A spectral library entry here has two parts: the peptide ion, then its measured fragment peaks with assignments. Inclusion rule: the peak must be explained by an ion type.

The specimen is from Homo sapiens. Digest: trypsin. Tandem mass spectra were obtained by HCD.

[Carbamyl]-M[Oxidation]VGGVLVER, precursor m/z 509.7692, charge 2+
(72.08 27) "imm. V";(84.04 12) "imm. E-H2O";(86.10 74) "imm. L/I";(102.06 6) "imm. E";(112.09 3) "imm. R-NH3"
(129.10 17) "internal-VG-CO";(157.10 3) "internal-VG";(158.09 6) "y1-NH3";(163.05 18) "a1";(175.12 50) "y1"
(191.05 100) "b1";(201.12 6) "internal-VE-CO";(213.16 3) "internal-VL";(214.12 7) "internal-VGG";(226.12 6) "b2-CH4SO"
(229.12 3) "internal-VE";(270.18 4) "internal-GVL";(287.13 8) "y2-NH3";(290.11 7) "b2";(304.16 12) "y2"
(327.20 8) "internal-GGVL";(347.13 3) "b3";(386.20 3) "y3-NH3";(403.23 12) "y3";(404.16 2) "b4"
(516.31 35) "y4";(615.38 11) "y5";(672.40 32) "y6";(729.42 52) "y7";(828.49 35) "y8"
P(correct): 99%

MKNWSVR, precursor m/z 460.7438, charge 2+
(158.09 1) "y1-NH3";(159.09 2) "imm. W";(175.12 12) "y1";(243.12 3) "b2-NH3";(260.14 9) "b2"
(273.14 3) "internal-NW-CO";(274.19 2) "y2";(301.13 3) "internal-NW";(361.22 11) "y3";(374.19 6) "b3"
(386.71 4) "y6-NH3++";(395.22 19) "y6++";(429.22 1) "internal-KNW";(452.23 4) "prec-NH3++";(516.26 15) "internal-KNWS"
(547.30 27) "y4";(643.33 1) "y5-H2O";(644.32 8) "y5-NH3";(647.30 5) "b5";(661.34 100) "y5"
(772.41 2) "y6-NH3";(789.44 15) "y6"
P(correct): 99%